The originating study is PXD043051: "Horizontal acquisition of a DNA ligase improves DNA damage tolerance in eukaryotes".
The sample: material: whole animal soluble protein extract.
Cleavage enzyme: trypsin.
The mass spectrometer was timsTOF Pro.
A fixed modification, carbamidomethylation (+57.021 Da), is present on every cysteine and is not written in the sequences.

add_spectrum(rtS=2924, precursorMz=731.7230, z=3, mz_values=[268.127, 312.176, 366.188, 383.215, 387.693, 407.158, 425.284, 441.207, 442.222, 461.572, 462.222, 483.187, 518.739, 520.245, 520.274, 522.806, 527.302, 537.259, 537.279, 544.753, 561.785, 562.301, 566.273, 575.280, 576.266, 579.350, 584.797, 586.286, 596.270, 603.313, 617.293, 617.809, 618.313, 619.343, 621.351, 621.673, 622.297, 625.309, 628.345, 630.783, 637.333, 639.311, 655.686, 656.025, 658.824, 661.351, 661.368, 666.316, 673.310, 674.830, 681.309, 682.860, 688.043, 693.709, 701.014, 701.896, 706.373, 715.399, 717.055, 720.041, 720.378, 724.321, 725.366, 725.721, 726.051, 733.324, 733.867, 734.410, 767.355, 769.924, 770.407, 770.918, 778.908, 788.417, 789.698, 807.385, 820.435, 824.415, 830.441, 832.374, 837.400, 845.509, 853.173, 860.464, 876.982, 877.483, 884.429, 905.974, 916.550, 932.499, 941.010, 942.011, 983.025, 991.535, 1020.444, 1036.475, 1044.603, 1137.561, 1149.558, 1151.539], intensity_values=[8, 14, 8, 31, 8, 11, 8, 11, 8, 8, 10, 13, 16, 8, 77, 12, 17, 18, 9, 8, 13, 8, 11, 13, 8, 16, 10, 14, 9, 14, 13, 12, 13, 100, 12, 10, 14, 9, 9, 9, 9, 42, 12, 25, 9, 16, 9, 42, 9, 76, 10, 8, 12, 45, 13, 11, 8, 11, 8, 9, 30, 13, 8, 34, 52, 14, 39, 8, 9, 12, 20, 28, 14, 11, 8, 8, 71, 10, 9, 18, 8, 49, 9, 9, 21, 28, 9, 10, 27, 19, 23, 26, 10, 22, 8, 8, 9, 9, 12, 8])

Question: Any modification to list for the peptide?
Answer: No modification to report.

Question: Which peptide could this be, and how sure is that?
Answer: NPTQLTHEDLQALLVHAHR
Confidence: confident, 99%

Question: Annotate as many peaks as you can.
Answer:
312.176  y2
383.215  y3
520.274  y4
619.343  y5
845.509  y7
916.550  y8
1044.603  y9
522.806  y9 2+
579.350  y10 2+
769.924  y13 2+
820.435  y14 2+
876.982  y15 2+
941.010  y16 2+
991.535  y17 2+
693.709  y18 3+
441.207  b4
1036.475  b9
518.739  b9 2+
1149.558  b10
575.280  b10 2+
639.311  b11 2+
674.830  b12 2+
905.974  b16 2+
366.188  y3-NH3
715.399  y6-NH3
628.345  y11-NH3 2+
983.025  y17-NH3 2+
637.333  b6-H2O
566.273  b10-H2O 2+
666.316  b12-NH3 2+
778.908  b14-H2O 2+
932.499  b17-H2O 2+
725.721  p-H2O 3+
726.051  p-NH3 3+
483.187  internal-THED
877.483  y15 2+ iso1